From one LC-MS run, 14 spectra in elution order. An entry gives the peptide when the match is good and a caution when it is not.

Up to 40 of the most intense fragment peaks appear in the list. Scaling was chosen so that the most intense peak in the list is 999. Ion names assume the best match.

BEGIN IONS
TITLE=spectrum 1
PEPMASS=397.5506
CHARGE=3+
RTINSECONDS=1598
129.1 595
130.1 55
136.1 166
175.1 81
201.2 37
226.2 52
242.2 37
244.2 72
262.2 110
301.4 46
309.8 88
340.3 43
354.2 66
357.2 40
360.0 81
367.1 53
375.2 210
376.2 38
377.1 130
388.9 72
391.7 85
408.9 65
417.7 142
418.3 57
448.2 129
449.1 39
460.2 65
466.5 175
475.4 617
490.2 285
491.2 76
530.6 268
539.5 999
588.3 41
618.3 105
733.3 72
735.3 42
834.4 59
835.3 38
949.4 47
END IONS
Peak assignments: [(175.1, "y1 +R"), (262.2, "y2 +S"), (375.2, "y3 +I"), (490.2, "y4 +D"), (618.3, "y5 +K"), (309.8, "y5++"), (733.3, "y6 +N[+0.9840]"), (367.1, "y6++"), (834.4, "y7 +T"), (417.7, "y7++"), (949.4, "y8 +D"), (475.4, "y8++"), (539.5, "y9++ +K"), (360.0, "y9+++"), (242.2, "b2 +IK"), (244.2, "y2-H2O"), (391.7, "precursor-H2O+++"), (376.2, "y3 isotope"), (491.2, "y4 isotope"), (835.3, "y7 isotope")]
Ranking: {"IKDTN[+0.9840]KDISR": "99%"}
Formula: C49H87N15O19; Cleavages seen: 9 of 9; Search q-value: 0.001; Order not fixed by the main ion series: none

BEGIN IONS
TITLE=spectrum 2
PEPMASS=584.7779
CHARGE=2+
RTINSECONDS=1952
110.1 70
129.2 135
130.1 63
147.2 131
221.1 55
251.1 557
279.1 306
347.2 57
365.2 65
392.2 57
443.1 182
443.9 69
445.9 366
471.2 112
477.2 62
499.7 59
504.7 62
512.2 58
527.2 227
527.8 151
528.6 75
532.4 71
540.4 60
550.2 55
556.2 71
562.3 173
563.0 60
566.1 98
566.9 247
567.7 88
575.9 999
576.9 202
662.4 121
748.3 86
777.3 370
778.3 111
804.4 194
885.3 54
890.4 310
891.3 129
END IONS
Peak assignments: [(147.2, "y1 +K"), (477.2, "y4 +NSE"), (662.4, "y5 +K[+57.0215]"), (777.3, "y6 +D"), (890.4, "y7 +L"), (445.9, "y7++"), (527.2, "y8++ +Y"), (279.1, "b2 +DY"), (392.2, "b3 +L"), (129.2, "y1-H2O"), (251.1, "a2"), (575.9, "precursor-H2O++"), (778.3, "y6 isotope"), (891.3, "y7 isotope")]
Ranking: {"DYLDK[+57.0215]NSEK": "75%"}

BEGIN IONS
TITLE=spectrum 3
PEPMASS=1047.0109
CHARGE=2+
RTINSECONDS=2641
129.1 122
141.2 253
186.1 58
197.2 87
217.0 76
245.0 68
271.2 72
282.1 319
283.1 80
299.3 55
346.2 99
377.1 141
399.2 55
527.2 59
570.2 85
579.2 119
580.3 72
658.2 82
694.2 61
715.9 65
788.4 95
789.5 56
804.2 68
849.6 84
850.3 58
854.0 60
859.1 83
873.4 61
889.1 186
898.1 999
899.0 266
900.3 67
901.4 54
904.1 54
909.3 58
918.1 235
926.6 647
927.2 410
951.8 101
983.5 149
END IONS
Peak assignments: [(377.1, "y3 +TEK"), (579.2, "y5 +SD"), (694.2, "y6 +D"), (849.6, "y16++"), (898.1, "y17++ +P"), (299.3, "b2 +K[+57.0215]L"), (859.1, "b16++"), (129.1, "y1-H2O"), (804.2, "y7-H2O"), (889.1, "y17-H2O++"), (282.1, "b2-NH3"), (271.2, "a2")]
Ranking: {"K[+57.0215]LPFTAGANGEQKDSDTEK": "15%", "KLPFTAGANGEQK[+57.0215]DSDTEK": "15%"}

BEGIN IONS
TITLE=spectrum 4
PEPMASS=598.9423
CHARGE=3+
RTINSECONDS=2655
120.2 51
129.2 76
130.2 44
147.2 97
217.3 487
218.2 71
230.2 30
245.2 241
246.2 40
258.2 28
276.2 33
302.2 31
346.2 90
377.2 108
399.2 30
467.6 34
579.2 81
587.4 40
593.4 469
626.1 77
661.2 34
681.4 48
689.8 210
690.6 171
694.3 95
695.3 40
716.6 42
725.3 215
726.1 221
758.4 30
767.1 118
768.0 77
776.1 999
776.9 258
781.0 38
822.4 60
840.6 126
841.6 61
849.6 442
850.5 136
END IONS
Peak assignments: [(147.2, "y1 +K"), (276.2, "y2 +E"), (377.2, "y3 +T"), (579.2, "y5 +SD"), (694.3, "y6 +D"), (822.4, "y7 +K"), (626.1, "y11++"), (661.2, "y12++ +A"), (689.8, "y13++ +G"), (725.3, "y14++ +A"), (776.1, "y15++ +T"), (849.6, "y16++ +F"), (245.2, "b2 +PF"), (346.2, "b3 +T"), (129.2, "y1-H2O"), (258.2, "y2-H2O"), (767.1, "y15-H2O++"), (840.6, "y16-H2O++"), (399.2, "b4-H2O"), (217.3, "a2"), (593.4, "precursor-H2O+++"), (120.2, "imm(F)"), (695.3, "y6 isotope")]
Ranking: {"PFTAGANGEQKDSDTEK": "99%"}
Formula: C74H115N21O31; Cleavages seen: 12 of 16; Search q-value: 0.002; Order not fixed by the main ion series: N7-Q10, S13-D14

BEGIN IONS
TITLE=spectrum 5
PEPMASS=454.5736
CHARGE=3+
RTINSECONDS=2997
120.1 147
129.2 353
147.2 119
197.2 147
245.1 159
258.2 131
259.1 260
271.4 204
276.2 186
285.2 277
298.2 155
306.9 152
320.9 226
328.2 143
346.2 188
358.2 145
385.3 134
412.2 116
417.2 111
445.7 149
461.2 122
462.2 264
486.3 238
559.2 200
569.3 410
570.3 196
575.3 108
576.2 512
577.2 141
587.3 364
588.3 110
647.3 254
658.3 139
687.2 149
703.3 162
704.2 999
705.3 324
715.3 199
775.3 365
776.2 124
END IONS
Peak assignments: [(147.2, "y1 +K"), (276.2, "y2 +Q[+0.9840]"), (462.2, "y4 +GE"), (576.2, "y5 +N"), (647.3, "y6 +A"), (704.2, "y7 +G"), (775.3, "y8 +A"), (486.3, "b4"), (587.3, "b5 +T"), (658.3, "b6 +A"), (715.3, "b7 +G"), (358.2, "b7++"), (129.2, "y1-H2O"), (687.2, "y7-NH3"), (569.3, "b5-H2O"), (120.1, "imm(F)"), (577.2, "y5 isotope"), (588.3, "b5 isotope"), (705.3, "y7 isotope"), (776.2, "y8 isotope")]
Ranking: {"KLPFTAGANGEQ[+0.9840]K": "85%", "KLPFTAGAN[+0.9840]GEQK": "15%"}
Formula: C60H96N16O20; Cleavages seen: 8 of 12; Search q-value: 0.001; Order not fixed by the main ion series: K1-F4, G10-E11

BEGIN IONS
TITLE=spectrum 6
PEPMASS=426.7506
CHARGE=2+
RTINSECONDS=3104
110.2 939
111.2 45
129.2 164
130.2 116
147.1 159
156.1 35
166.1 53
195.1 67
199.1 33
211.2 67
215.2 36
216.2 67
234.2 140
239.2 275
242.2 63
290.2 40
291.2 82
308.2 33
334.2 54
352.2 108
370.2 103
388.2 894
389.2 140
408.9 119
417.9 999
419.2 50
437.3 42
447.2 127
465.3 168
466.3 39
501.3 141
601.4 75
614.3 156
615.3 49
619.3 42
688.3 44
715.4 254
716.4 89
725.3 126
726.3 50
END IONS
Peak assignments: [(147.1, "y1 +K"), (234.2, "y2 +S"), (291.2, "y3 +G"), (388.2, "y4 +P"), (501.3, "y5 +L"), (614.3, "y6 +I"), (715.4, "y7 +T"), (239.2, "b2 +HT"), (352.2, "b3 +I"), (465.3, "b4 +L"), (619.3, "b6 +PG"), (129.2, "y1-H2O"), (216.2, "y2-H2O"), (370.2, "y4-H2O"), (242.2, "y5-H2O++"), (334.2, "b3-H2O"), (447.2, "b4-H2O"), (601.4, "b6-H2O"), (688.3, "b7-H2O"), (211.2, "a2"), (437.3, "a4"), (417.9, "precursor-H2O++"), (389.2, "y4 isotope"), (466.3, "b4 isotope"), (615.3, "y6 isotope"), (716.4, "y7 isotope")]
Ranking: {"HTILPGSK": "99%"}
Formula: C38H65N11O11; Cleavages seen: 7 of 7; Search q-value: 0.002; Order not fixed by the main ion series: none

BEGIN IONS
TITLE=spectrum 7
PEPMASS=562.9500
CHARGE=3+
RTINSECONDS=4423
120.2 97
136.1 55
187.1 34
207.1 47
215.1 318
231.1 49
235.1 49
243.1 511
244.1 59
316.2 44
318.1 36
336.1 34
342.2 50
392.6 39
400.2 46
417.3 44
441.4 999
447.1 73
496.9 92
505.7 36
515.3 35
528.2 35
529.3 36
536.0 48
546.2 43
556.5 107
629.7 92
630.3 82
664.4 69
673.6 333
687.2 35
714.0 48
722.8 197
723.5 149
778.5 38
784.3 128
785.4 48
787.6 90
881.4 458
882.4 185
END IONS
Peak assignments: [(400.2, "y3 +KPR"), (515.3, "y4 +D"), (630.3, "y5 +D"), (687.2, "y6 +G"), (784.3, "y7 +P"), (392.6, "y7++"), (881.4, "y8 +P"), (441.4, "y8++"), (505.7, "y9++ +E"), (556.5, "y10++ +T"), (629.7, "y11++ +F"), (673.6, "y12++ +S"), (722.8, "y13++ +V"), (787.6, "y14++ +E"), (243.1, "b2 +LE"), (342.2, "b3 +V"), (529.3, "b10++"), (496.9, "y9-H2O++"), (664.4, "y12-H2O++"), (215.1, "a2"), (120.2, "imm(F)"), (785.4, "y7 isotope"), (882.4, "y8 isotope")]
Ranking: {"LEVSFTEPPGDDKPR": "99%"}
Formula: C74H115N19O26; Cleavages seen: 12 of 14; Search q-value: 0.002; Order not fixed by the main ion series: K13-R15

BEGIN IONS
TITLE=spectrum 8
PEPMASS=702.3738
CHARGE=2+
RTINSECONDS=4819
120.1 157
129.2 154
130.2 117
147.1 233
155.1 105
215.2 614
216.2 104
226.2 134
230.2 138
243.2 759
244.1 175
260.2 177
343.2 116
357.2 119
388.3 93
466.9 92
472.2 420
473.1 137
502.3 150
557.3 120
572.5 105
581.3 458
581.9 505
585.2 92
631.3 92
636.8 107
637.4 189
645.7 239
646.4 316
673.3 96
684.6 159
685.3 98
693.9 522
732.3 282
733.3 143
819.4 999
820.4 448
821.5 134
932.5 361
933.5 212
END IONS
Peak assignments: [(147.1, "y1 +K"), (260.2, "y2 +L"), (388.3, "y3 +K"), (502.3, "y4 +N"), (631.3, "y5 +E"), (732.3, "y6 +T"), (819.4, "y7 +S"), (932.5, "y8 +L"), (466.9, "y8++"), (581.3, "y10++ +ND"), (645.7, "y11++ +E"), (243.2, "b2 +LE"), (357.2, "b3 +N"), (472.2, "b4 +D"), (585.2, "b5 +L"), (129.2, "y1-H2O"), (215.2, "a2"), (557.3, "a5"), (473.1, "b4 isotope"), (733.3, "y6 isotope"), (820.4, "y7 isotope"), (933.5, "y8 isotope")]
Ranking: {"LENDLSTENKLK": "99%"}
Formula: C59H102N16O23; Cleavages seen: 11 of 11; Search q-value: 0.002; Order not fixed by the main ion series: none

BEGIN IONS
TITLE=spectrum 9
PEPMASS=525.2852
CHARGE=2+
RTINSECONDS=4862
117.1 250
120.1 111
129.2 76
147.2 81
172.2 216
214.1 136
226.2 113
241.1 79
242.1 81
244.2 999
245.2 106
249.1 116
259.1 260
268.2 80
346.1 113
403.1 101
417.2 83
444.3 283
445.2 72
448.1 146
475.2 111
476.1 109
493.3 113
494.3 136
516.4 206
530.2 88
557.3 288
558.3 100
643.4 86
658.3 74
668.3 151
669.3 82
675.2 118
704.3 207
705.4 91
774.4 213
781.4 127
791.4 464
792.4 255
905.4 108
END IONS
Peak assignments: [(147.2, "y1 +K"), (244.2, "y2 +P"), (444.3, "y4 +SI"), (557.3, "y5 +I"), (704.3, "y6 +F"), (791.4, "y7 +S"), (905.4, "y8 +N"), (259.1, "b2 +[+57.0215]-SN"), (346.1, "b3 +S"), (129.2, "y1-H2O"), (226.2, "y2-H2O"), (241.1, "b2-H2O"), (242.1, "b2-NH3"), (475.2, "b4-H2O"), (675.2, "b6-H2O"), (117.1, "a1"), (516.4, "precursor-H2O++"), (120.1, "imm(F)"), (445.2, "y4 isotope"), (558.3, "y5 isotope"), (705.4, "y6 isotope"), (792.4, "y7 isotope")]
Ranking: {"[+57.0215]-SNSFISIPK": "80%"}

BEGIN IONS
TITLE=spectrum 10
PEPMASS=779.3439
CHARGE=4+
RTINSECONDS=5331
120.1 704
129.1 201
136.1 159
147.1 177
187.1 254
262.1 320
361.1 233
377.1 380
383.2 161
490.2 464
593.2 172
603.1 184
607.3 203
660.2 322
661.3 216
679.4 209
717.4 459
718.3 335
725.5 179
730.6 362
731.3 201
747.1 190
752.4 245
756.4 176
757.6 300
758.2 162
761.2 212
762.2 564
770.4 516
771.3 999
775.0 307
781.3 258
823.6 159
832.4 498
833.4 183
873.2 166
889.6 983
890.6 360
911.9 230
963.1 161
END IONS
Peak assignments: [(147.1, "y1 +K"), (262.1, "y2 +D"), (377.1, "y3 +D"), (490.2, "y4 +L"), (660.2, "y6 +GI"), (717.4, "y7 +G"), (832.4, "y8 +D"), (607.3, "b5"), (770.4, "b6 +Y"), (889.6, "b14++"), (593.2, "b14+++"), (129.1, "y1-H2O"), (752.4, "b6-H2O"), (823.6, "b13-H2O++"), (963.1, "b15++ or y25+++"), (120.1, "imm(F)"), (136.1, "imm(Y)"), (833.4, "y8 isotope")]
Ranking: {"INHLEYEDQYKDDNFGEGN[+0.9840]DGGILDDK": "35%", "INHLEYEDQYKDDN[+0.9840]FGEGNDGGILDDK": "25%", "INHLEYEDQYKDDNFGEGNDGGILDDK with an M+1 precursor": "20%", "INHLEYEDQ[+0.9840]YKDDNFGEGNDGGILDDK": "10%"}

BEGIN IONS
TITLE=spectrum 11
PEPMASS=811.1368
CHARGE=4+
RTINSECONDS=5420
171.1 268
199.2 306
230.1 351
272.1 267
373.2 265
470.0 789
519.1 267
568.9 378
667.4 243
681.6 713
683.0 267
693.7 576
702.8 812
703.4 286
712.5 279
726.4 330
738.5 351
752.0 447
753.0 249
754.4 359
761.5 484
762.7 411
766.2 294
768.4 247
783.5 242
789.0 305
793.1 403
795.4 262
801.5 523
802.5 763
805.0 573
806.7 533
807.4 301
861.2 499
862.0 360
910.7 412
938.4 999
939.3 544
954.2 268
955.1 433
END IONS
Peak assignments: [(272.1, "y2 +PR"), (373.2, "y3 +T"), (805.0, "y13++"), (954.2, "y16++ +SVL"), (171.1, "b3++ +PDQ"), (938.4, "b9"), (470.0, "b9++"), (861.2, "b17++ or y14++"), (806.7, "precursor-H2O++++"), (939.3, "b9 isotope")]
Ranking: {"PDQSRPTGVPTPTSVLSC[+57.0215]PSYEEVM[+15.9949]HTPR": "90%"}
Formula: C137H217N39O48S2; Cleavages seen: 6 of 28; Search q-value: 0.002; Order not fixed by the main ion series: P1-Q3, S4-V9, P10-T13, S14-L16, S17-H26, P28-R29

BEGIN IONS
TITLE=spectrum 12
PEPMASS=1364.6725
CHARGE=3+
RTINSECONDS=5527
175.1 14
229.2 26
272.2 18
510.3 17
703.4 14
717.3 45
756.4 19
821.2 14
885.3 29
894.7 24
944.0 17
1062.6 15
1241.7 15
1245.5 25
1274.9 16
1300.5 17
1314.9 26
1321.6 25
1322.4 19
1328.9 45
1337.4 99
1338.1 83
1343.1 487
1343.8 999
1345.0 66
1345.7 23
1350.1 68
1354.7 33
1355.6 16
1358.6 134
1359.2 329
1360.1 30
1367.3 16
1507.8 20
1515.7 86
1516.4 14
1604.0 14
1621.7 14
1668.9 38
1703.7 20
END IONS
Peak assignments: [(175.1, "y1 +R"), (272.2, "y2 +P"), (756.4, "y6"), (885.3, "y7 +E"), (1515.7, "y27++"), (229.2, "b2 +EV"), (1062.6, "b10"), (717.3, "b13++ +QSR"), (894.7, "b17++"), (1343.8, "y11-H2O"), (1358.6, "precursor-H2O+++"), (1345.0, "y11-H2O isotope")]
Ranking: {"EVLPASPRPDQSRPTGVPTPTSVLSC[+57.0215]PSYEEVM[+15.9949]HTPR with an M+1 precursor": "90%"}
Formula: C175H280N50O59S2; Cleavages seen: 8 of 36; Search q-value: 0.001; Order not fixed by the main ion series: E1-V2, L3-D10, Q11-R13, P14-V17, P18-E30, V32-T35

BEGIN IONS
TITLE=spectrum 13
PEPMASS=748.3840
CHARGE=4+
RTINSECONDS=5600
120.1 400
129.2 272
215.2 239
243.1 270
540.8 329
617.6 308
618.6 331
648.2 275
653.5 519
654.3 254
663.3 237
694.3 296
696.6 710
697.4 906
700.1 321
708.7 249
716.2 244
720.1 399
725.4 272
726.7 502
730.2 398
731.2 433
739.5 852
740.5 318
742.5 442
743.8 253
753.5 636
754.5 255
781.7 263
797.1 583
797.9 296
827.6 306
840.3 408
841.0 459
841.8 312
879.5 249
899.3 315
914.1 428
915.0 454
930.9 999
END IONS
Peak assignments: [(648.2, "y7"), (653.5, "y14++"), (696.6, "y15++ +S"), (753.5, "y16++ +L"), (797.1, "y17++ +S"), (840.3, "y18++ +S"), (914.1, "y19++ +F"), (708.7, "y22+++ +PSL"), (700.1, "b13++"), (781.7, "b23+++"), (129.2, "y1-H2O"), (120.1, "imm(F)")]
Ranking: {"GSPLVLK[+57.0215]DPSLFSSLSASSTSSHGSSAAQK": "30%"}

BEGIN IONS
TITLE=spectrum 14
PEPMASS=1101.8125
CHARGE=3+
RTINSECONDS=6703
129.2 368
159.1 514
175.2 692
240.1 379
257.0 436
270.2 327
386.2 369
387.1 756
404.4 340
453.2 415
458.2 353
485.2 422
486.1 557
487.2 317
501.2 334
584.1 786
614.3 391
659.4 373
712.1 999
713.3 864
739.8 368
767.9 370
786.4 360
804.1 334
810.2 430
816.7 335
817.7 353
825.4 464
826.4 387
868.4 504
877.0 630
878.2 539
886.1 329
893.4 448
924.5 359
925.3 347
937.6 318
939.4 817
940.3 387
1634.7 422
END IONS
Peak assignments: [(175.2, "y1 +R"), (453.2, "y3 +YD"), (584.1, "y4 +M"), (825.4, "y6 +IQ"), (939.4, "y7 +N"), (257.0, "b2 +QQ"), (886.1, "b15++"), (240.1, "b2-NH3"), (386.2, "b3-H2O"), (387.1, "b3-NH3"), (614.3, "b5-H2O"), (877.0, "b15-H2O++"), (159.1, "imm(W)"), (940.3, "y7 isotope")]
Ranking: {"QQFVEYDKNSDDTVTWDEYNIQMYDR with an M+1 precursor": "70%", "QQFVEYDKNSDDTVTWDEYN[+0.9840]IQMYDR": "10%", "QQFVEYDKNSDDTVTWDEYNIQ[+0.9840]MYDR": "10%"}

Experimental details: Proteolysis was carried out with trypsin. Note that fragmentation was by HCD. Fragment tolerance: 0.5 m/z.